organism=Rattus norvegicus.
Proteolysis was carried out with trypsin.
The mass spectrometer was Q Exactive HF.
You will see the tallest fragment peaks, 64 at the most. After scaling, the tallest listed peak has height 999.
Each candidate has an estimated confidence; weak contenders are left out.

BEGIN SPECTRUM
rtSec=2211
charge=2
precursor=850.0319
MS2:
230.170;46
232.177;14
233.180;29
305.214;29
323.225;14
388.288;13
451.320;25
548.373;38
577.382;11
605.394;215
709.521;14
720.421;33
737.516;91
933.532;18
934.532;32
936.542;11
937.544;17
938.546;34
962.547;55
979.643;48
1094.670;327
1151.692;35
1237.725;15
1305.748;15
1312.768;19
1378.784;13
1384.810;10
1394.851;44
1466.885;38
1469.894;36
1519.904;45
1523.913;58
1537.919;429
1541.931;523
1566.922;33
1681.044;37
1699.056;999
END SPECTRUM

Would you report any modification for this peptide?
Yes, list a TMTpro tag on the N-terminus, a TMTpro tag on K1 and a TMTpro tag on K7.

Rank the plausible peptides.
(+304.21)-K(+304.21)LEDGPK(+304.21)
Estimated confidence: 99%
Also possible: n/a

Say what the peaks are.
intact tag = 305.214, y1 = 451.320, y2 = 548.373, y3 = 605.394, a1 = 709.521, y4 = 720.421, b1 = 737.516, y6 = 962.547, b3 = 979.643, b4 = 1094.670, b5 = 1151.692, parent = 1699.056

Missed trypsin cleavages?
1, C-terminal to K1.

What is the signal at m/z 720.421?
The peak at m/z 720.421 is assigned to y4, which represents the last 4 residues (DGPK), charge 1+.